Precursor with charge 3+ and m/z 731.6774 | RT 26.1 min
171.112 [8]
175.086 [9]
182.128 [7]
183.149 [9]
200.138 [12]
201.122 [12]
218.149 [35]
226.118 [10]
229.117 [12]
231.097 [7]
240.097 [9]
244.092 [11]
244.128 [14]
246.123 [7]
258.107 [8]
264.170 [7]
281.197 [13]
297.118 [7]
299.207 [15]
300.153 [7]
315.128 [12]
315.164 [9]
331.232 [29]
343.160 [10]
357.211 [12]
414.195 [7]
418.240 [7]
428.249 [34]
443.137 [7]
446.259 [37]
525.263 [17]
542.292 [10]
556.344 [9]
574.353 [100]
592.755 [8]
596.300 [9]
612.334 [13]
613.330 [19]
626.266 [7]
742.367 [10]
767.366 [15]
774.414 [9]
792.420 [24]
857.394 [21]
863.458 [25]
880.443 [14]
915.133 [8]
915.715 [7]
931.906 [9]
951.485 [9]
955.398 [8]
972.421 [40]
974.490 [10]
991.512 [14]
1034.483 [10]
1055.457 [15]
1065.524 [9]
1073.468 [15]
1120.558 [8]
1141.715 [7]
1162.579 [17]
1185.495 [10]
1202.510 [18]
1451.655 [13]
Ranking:
* KAVENAEDDTEQAW[+31.9898]KDLAK (highly likely)
Mods: dioxidation on W14
Chemical formula: C92H145N25O37
Calculated mass: 2192.0233 Da
Share of listed intensity explained: 80%
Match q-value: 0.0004
Neutral mass: 2192.010 Da
Fragment assignments: 574.353 = y_5+; 972.421 = b_9+; 446.259 = y_4+; 218.149 = y_2+; 428.249 = b_4+; 331.232 = y_3+; 863.458 = y_7+; 792.420 = y_6+; 857.394 = b_8+; 613.330 = b_6+; 1202.510 = b_11+; 525.263 = b_5-NH3+; 1073.468 = b_10+; 299.207 = b_3+; 1055.457 = b_10-H2O+; 991.512 = y_8+; 244.128 = int(KD); 1451.655 = y_12+; 281.197 = b_3-H2O+; 357.211 = int(KDL); 200.138 = b_2+; 201.122 = y_2-NH3+; 315.128 = int(ENA); 229.117 = int(VE); 244.092 = int(EN); 742.367 = b_7+; 974.490 = y_8-NH3+; 1185.495 = b_11-NH3+; 542.292 = b_5+; 343.160 = int(VEN); 774.414 = y_6-H2O+; 931.906 = b_16++; 596.300 = b_6-NH3+; 240.097 = int(EQ-H2O); 556.344 = y_5-H2O+; 1120.558 = y_9+; 171.112 = int(AV); 955.398 = b_9-NH3+; 258.107 = int(EQ); 592.755 = b_11-H2O++; 297.118 = int(ENA-H2O); 231.097 = int(TE); 300.153 = int(AVE); 414.195 = int(AVEN); 182.128 = b_2-H2O+

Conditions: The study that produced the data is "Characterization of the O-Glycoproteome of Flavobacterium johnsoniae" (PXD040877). Source species: Flavobacterium johnsoniae UW101. Experimental condition: strain: UW101; material: soluble fraction; extract: SDS-PAGE gel bands, trypsin digest. Proteins were digested with trypsin. Data acquired on Orbitrap Fusion Lumos.